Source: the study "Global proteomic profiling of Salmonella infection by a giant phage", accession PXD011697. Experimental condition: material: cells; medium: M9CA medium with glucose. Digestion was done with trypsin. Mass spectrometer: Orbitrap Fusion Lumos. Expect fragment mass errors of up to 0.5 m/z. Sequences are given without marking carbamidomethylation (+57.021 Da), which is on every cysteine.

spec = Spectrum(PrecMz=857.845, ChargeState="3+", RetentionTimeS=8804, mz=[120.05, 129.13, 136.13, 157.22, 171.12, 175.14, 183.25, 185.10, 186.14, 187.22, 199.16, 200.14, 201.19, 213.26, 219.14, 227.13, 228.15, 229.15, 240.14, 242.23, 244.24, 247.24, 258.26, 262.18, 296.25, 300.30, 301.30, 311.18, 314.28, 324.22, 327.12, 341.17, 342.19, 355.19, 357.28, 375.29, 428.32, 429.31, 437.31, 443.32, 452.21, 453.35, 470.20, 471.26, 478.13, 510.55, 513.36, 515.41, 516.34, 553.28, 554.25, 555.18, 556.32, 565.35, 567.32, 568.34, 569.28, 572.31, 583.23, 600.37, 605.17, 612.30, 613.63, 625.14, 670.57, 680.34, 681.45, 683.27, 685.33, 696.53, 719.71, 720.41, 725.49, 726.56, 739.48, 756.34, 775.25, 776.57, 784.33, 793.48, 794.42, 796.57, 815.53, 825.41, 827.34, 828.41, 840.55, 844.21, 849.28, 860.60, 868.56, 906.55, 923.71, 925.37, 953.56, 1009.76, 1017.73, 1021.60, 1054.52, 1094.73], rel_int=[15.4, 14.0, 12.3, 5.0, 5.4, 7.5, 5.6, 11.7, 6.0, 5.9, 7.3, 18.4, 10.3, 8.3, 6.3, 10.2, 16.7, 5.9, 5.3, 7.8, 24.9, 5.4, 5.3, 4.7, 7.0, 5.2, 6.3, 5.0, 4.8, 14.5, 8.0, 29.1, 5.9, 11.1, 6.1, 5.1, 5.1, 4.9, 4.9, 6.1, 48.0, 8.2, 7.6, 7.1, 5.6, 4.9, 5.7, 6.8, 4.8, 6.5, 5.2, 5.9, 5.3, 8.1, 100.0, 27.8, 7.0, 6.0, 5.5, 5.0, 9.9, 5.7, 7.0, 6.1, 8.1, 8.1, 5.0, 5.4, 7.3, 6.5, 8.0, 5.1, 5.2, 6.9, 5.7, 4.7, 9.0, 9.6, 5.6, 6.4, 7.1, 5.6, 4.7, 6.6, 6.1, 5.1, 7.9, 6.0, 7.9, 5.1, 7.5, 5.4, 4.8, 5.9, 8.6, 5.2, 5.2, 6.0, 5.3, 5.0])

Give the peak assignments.
y2: 244.24
y4: 470.20
y5: 567.32
y6: 680.34
y7: 793.48
y8: 906.55
b2: 228.15
b3: 341.17
b4: 428.32
b5: 515.41
b6: 572.31
b7: 685.33
b8: 756.34
b9: 827.34
b12: 1054.52
b15²⁺: 670.57
b17²⁺: 776.57
y2-NH3: 227.13
y3-H2O: 355.19
y4-H2O: 452.21
b3-NH3: 324.22
b14-H2O²⁺: 605.17
a2: 200.14
y4-H2O+i: 453.35
y5+i: 568.34

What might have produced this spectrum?
NLLSSGIAAGGITAIVLNLILPPEKP
Confidence: 0.99
Runners-up: none in contention

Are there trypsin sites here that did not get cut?
No missed sites.